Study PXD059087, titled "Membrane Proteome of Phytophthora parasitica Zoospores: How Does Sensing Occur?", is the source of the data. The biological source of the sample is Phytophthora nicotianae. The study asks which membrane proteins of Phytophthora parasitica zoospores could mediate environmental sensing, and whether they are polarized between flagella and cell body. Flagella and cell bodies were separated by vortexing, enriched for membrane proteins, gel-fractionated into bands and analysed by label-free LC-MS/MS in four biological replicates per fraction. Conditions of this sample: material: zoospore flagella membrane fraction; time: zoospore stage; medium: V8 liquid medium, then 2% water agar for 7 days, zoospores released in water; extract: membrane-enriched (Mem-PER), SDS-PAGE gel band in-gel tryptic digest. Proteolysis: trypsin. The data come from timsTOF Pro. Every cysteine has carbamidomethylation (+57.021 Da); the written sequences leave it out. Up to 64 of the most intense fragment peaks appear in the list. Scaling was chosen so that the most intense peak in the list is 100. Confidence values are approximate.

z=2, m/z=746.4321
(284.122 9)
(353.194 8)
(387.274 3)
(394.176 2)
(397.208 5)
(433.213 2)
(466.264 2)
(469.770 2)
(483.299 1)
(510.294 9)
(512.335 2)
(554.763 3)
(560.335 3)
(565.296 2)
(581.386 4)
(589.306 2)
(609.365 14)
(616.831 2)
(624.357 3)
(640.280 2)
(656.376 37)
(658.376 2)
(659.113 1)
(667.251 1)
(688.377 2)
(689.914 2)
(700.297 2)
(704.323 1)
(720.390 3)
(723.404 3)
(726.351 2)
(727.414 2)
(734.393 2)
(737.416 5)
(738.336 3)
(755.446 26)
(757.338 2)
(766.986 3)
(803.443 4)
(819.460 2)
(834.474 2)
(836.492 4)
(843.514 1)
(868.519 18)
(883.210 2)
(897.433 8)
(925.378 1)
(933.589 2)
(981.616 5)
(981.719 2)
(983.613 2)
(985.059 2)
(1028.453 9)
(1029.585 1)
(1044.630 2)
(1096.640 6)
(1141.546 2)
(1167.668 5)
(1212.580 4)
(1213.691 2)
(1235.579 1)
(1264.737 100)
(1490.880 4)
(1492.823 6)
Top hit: NIPADLLVPGDVLR
Conf.: confident
Elemental formula: C67H114N18O20
Share of listed intensity explained: 61%
Measured neutral mass: 1490.850 Da
Order not fixed by the main ion series: N1-I2, P9-D11, V12-R14
Interpreted peaks: 387.274 [y(3)], 397.208 [internal-IPAD], 510.294 [internal-PADLL], 609.365 [internal-PADLLV], 624.357 [y(12)-NH3++], 656.376 [y(6)], 720.390 [b(7)-NH3], 737.416 [b(7)], 755.446 [y(7)], 819.460 [b(8)-NH3], 836.492 [b(8)], 981.616 [y(9)], 1096.640 [y(10)], 1167.668 [y(11)], 1264.737 [y(12)]